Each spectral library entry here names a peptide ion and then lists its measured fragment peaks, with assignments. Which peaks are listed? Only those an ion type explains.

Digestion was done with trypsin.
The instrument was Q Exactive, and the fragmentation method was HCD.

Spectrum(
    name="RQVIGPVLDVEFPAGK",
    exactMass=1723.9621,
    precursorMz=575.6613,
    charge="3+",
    ions=[
    (120.081, 31, "F immonium"),
    (129.102, 33, "y1-H2O"),
    (155.081, 8, "internal GP"),
    (169.097, 14, "internal PA"),
    (186.123, 8, "y2-H2O"),
    (187.107, 19, "y2-NH3"),
    (201.123, 31, "internal LD-CO"),
    (204.134, 17, "y2"),
    (229.117, 21, "internal LD"),
    (275.172, 8, "y3"),
    (326.200, 11, "b6++"),
    (372.224, 79, "y4"),
    (384.235, 10, "b3"),
    (497.319, 23, "b4"),
    (519.292, 38, "y5"),
    (554.341, 100, "b5"),
    (630.326, 14, "y6-H2O"),
    (648.336, 42, "y6"),
    (722.466, 30, "a7"),
    (747.404, 25, "y7"),
    (750.462, 99, "b7"),
    (862.430, 48, "y8"),
    (975.518, 18, "y9"),
    (978.573, 35, "b9")
]
)
Confidence: 99%